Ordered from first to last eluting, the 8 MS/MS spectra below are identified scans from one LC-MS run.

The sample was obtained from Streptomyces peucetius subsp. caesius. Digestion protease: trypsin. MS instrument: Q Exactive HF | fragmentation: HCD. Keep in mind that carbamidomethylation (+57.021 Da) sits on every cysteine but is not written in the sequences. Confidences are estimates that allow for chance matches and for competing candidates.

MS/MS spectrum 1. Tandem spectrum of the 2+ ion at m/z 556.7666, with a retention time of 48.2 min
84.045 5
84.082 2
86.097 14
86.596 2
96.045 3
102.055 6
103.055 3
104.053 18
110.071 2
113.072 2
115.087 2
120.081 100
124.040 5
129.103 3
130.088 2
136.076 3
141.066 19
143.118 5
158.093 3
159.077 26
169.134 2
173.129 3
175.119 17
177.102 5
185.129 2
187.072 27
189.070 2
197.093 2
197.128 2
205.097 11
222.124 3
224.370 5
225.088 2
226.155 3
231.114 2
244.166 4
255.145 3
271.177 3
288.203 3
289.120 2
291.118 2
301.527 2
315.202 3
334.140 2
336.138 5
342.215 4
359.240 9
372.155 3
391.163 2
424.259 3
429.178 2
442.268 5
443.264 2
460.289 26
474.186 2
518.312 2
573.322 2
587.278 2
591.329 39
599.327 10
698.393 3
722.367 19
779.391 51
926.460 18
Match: GEFGMMTALR
Posterior probability: 99%
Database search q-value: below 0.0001
Ions assigned:
m/z 175.119: y1
m/z 288.203: y2
m/z 359.240: y3
m/z 460.289: y4
m/z 591.329: y5
m/z 722.367: y6
m/z 779.391: y7
m/z 926.460: y8
m/z 187.072: b2
m/z 334.140: b3
m/z 391.163: b4
m/z 158.093: y1-NH3
m/z 271.177: y2-NH3
m/z 342.215: y3-NH3
m/z 443.264: y4-NH3
m/z 573.322: y5-H2O
m/z 159.077: a2
m/z 177.102: int(FG-CO)
m/z 185.129: int(AL)
m/z 189.070: int(GM)
m/z 205.097: int(FG)
m/z 336.138: int(FGM)
m/z 84.045: Imm-E-H2O
m/z 86.097: Imm-L/I
m/z 102.055: Imm-E
m/z 104.053: Imm-M
m/z 120.081: Imm-F

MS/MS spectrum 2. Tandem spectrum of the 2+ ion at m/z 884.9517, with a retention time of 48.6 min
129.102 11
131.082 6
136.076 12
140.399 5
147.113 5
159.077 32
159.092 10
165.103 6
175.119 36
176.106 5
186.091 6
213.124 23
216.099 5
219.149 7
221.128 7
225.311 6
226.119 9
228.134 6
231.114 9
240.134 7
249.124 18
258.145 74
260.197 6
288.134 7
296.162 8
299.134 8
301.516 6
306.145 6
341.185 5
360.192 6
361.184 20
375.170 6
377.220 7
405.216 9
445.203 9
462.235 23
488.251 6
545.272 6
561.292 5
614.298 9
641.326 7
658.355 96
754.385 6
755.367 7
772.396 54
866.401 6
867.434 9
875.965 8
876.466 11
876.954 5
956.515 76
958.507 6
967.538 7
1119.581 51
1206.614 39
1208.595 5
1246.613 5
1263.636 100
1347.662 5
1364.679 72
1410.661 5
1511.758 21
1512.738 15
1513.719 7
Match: TGVFTGSYALNPVTGER
Posterior probability: 99%
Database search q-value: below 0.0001
Ions assigned:
m/z 175.119: y1
m/z 361.184: y3
m/z 462.235: y4
m/z 658.355: y6
m/z 772.396: y7
m/z 956.515: y9
m/z 1119.581: y10
m/z 1206.614: y11
m/z 1263.636: y12
m/z 1364.679: y13
m/z 1511.758: y14
m/z 159.077: b2
m/z 258.145: b3
m/z 405.216: b4
m/z 1208.595: b12
m/z 445.203: y4-NH3
m/z 641.326: y6-NH3
m/z 754.385: y7-H2O
m/z 755.367: y7-NH3
m/z 1246.613: y12-NH3
m/z 1347.662: y13-NH3
m/z 240.134: b3-H2O
m/z 488.251: b5-H2O
m/z 545.272: b6-H2O
m/z 866.401: b9-H2O
m/z 131.082: a2
m/z 377.220: a4
m/z 221.128: int(FT-CO)
m/z 228.134: int(LN)
m/z 231.114: int(FT-H2O)
m/z 249.124: int(FT)
m/z 288.134: int(FTG-H2O)
m/z 306.145: int(FTG)
m/z 136.076: Imm-Y

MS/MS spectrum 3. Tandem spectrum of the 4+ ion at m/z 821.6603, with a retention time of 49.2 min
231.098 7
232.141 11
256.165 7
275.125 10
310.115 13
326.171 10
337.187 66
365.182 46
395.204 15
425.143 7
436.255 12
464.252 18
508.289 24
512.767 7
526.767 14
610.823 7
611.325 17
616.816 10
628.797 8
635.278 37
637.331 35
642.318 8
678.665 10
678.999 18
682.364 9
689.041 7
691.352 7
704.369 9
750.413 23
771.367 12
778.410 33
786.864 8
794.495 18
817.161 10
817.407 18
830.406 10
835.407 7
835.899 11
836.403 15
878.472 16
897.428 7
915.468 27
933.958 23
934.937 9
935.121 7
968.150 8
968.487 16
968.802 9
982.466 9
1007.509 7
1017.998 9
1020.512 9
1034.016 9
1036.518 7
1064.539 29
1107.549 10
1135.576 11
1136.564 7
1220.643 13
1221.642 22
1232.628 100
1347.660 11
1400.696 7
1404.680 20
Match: QPGVVLSDHHFTVPLDHGDPAGEQIELYGR
Posterior probability: 99%
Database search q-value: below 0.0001
Ions assigned:
m/z 232.141: y2
m/z 395.204: y3
m/z 508.289: y4
m/z 637.331: y5
m/z 750.413: y6
m/z 878.472: y7
m/z 1007.509: y8
m/z 1064.539: y9
m/z 1135.576: y10
m/z 1232.628: y11
m/z 616.816: y11²⁺
m/z 1347.660: y12
m/z 1404.680: y13
m/z 771.367: y14²⁺
m/z 933.958: y17²⁺
m/z 1034.016: y19²⁺
m/z 1107.549: y20²⁺
m/z 897.428: y24³⁺
m/z 935.121: y25³⁺
m/z 968.150: y26³⁺
m/z 365.182: b4-NH3
m/z 464.252: b5-NH3
m/z 778.410: b8-H2O
m/z 915.468: b9-H2O
m/z 526.767: b10-H2O²⁺
m/z 1400.696: b13-NH3
m/z 1017.998: b19-NH3²⁺
m/z 817.161: precursor-H2O⁴⁺
m/z 817.407: precursor-NH3⁴⁺
m/z 256.165: int(GVV)
m/z 275.125: int(HH)
m/z 310.115: int(DHG)
m/z 326.171: int(PLD)
m/z 425.143: int(DHGD)
m/z 635.278: int(PLDHGD)
m/z 968.487: y26³⁺ 13C

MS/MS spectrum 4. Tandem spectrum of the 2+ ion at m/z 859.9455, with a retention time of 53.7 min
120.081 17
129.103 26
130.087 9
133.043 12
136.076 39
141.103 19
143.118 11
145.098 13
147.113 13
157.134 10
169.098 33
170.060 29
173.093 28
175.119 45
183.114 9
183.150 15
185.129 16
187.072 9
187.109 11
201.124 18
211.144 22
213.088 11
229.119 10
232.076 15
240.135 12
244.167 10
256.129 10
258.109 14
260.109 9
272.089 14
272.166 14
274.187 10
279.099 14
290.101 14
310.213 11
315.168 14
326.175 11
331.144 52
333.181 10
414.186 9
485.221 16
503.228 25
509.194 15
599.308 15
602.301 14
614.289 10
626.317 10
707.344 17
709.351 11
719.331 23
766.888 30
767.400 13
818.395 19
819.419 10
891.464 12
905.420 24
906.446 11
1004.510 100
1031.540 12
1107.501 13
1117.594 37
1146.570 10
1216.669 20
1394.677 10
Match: TAVCAVLPTVSNDMLK
Posterior probability: 90%
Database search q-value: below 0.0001
Ions assigned:
m/z 147.113: y1
m/z 707.344: y6
m/z 1004.510: y9
m/z 1117.594: y10
m/z 1216.669: y11
m/z 173.093: b2
m/z 503.228: b5
m/z 602.301: b6
m/z 129.103: y1-H2O
m/z 130.087: y1-NH3
m/z 414.186: b4-H2O
m/z 485.221: b5-H2O
m/z 145.098: a2
m/z 244.167: a3
m/z 310.213: int(VLP)
m/z 331.144: int(AVC)
m/z 133.043: Imm-C(cam)

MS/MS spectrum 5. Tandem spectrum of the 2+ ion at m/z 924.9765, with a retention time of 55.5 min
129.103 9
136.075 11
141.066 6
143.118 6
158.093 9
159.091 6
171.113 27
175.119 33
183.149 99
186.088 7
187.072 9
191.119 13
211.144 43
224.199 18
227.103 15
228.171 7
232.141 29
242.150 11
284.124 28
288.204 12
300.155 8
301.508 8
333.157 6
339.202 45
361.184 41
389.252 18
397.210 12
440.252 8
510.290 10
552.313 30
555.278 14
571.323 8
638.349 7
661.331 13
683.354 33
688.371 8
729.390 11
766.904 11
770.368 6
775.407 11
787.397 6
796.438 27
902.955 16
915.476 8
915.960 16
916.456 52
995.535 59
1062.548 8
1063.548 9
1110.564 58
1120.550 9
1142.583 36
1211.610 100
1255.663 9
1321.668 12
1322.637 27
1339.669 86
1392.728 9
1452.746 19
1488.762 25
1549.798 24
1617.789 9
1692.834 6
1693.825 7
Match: IGEPIQTDAQLMYTLR
Posterior probability: 90%
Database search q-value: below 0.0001
Ions assigned:
m/z 175.119: y1
m/z 288.204: y2
m/z 389.252: y3
m/z 552.313: y4
m/z 683.354: y5
m/z 796.438: y6
m/z 995.535: y8
m/z 1110.564: y9
m/z 1211.610: y10
m/z 1339.669: y11
m/z 1452.746: y12
m/z 1549.798: y13
m/z 775.407: y13²⁺
m/z 171.113: b2
m/z 300.155: b3
m/z 397.210: b4
m/z 510.290: b5
m/z 638.349: b6
m/z 158.093: y1-NH3
m/z 1321.668: y11-H2O
m/z 1322.637: y11-NH3
m/z 661.331: y11-H2O²⁺
m/z 143.118: a2
m/z 183.149: int(PI-CO)
m/z 187.072: int(GE)
m/z 211.144: int(PI)
m/z 227.103: int(EP)
m/z 242.150: int(IQ)
m/z 284.124: int(GEP)
m/z 339.202: int(PIQ)
m/z 440.252: int(PIQT)
m/z 555.278: int(PIQTD)
m/z 136.075: Imm-Y

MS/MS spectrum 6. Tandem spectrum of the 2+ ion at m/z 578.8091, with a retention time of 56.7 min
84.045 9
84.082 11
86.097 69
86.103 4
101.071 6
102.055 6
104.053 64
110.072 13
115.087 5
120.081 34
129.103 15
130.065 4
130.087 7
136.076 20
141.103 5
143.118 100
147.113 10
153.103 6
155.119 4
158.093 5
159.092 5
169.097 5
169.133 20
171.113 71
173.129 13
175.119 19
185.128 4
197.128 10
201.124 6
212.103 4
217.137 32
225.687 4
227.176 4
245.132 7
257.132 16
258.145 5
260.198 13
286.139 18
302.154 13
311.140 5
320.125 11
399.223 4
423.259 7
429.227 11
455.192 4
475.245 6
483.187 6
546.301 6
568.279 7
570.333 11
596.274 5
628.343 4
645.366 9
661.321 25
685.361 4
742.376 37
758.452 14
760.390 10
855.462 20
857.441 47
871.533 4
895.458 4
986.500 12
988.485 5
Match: AVMLGDFYLK
Posterior probability: 99%
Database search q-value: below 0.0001
Ions assigned:
m/z 147.113: y1
m/z 260.198: y2
m/z 423.259: y3
m/z 570.333: y4
m/z 685.361: y5
m/z 742.376: y6
m/z 855.462: y7
m/z 986.500: y8
m/z 171.113: b2
m/z 302.154: b3
m/z 129.103: y1-H2O
m/z 130.087: y1-NH3
m/z 153.103: b2-H2O
m/z 143.118: a2
m/z 217.137: int(ML-CO)
m/z 245.132: int(ML)
m/z 286.139: int(LGD)
m/z 311.140: int(FY)
m/z 320.125: int(GDF)
m/z 483.187: int(GDFY)
m/z 84.082: Imm-K-NH3
m/z 86.097: Imm-L/I
m/z 104.053: Imm-M
m/z 120.081: Imm-F
m/z 136.076: Imm-Y

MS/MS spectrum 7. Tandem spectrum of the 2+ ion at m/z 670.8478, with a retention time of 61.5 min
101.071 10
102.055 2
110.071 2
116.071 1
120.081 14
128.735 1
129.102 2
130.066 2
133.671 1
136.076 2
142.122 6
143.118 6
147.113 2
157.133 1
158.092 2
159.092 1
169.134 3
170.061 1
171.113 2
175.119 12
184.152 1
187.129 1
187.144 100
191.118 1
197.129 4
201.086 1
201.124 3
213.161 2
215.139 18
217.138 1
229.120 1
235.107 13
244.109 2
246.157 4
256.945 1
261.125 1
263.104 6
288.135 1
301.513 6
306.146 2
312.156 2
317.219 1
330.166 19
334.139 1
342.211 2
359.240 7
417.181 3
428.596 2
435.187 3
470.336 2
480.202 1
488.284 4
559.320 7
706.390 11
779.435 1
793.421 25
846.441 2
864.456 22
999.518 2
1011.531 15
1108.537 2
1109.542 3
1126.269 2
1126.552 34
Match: TIDFASFAEIAR
Posterior probability: 99%
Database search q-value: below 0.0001
Ions assigned:
m/z 175.119: y1
m/z 246.157: y2
m/z 359.240: y3
m/z 488.284: y4
m/z 559.320: y5
m/z 706.390: y6
m/z 793.421: y7
m/z 864.456: y8
m/z 1011.531: y9
m/z 1126.552: y10
m/z 215.139: b2
m/z 330.166: b3
m/z 158.092: y1-NH3
m/z 342.211: y3-NH3
m/z 846.441: y8-H2O
m/z 1108.537: y10-H2O
m/z 197.129: b2-H2O
m/z 312.156: b3-H2O
m/z 187.144: a2
m/z 201.086: int(AE)
m/z 201.124: int(ID-CO)
m/z 229.120: int(ID)
m/z 235.107: int(SF)
m/z 263.104: int(DF)
m/z 288.135: int(FAS-H2O)
m/z 306.146: int(FAS)
m/z 334.139: int(DFA)
m/z 435.187: int(SFAE)
m/z 102.055: Imm-E
m/z 120.081: Imm-F

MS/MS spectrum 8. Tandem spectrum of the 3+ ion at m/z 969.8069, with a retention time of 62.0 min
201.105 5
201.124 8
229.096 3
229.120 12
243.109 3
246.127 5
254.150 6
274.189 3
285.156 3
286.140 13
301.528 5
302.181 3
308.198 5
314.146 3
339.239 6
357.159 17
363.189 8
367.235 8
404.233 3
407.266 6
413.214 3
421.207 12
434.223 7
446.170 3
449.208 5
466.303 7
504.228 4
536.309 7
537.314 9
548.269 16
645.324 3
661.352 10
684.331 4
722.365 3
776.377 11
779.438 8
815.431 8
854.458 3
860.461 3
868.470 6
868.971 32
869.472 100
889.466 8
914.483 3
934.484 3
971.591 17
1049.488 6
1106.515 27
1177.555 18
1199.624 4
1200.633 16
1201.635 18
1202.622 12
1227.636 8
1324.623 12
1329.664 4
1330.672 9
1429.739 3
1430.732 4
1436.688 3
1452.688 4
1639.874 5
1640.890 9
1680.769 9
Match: VEGYPVGIVANQPMQFAGCLDINASEK
Posterior probability: 99%
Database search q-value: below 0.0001
Ions assigned:
m/z 363.189: y3
m/z 434.223: y4
m/z 548.269: y5
m/z 661.352: y6
m/z 776.377: y7
m/z 889.466: y8
m/z 1049.488: y9
m/z 1106.515: y10
m/z 1177.555: y11
m/z 1324.623: y12
m/z 1452.688: y13
m/z 1680.769: y15
m/z 229.120: b2
m/z 286.140: b3
m/z 449.208: b4
m/z 645.324: b6
m/z 815.431: b8
m/z 1227.636: b12
m/z 684.331: b7-H2O
m/z 201.124: a2
m/z 421.207: a4
m/z 254.150: int(PVG)
m/z 285.156: int(VAN)
m/z 314.146: int(ANQ)
m/z 357.159: int(QPM)
m/z 367.235: int(PVGI)
m/z 413.214: int(VANQ)
m/z 446.170: int(GCLD)
m/z 466.303: int(PVGIV)
m/z 504.228: int(PMQF)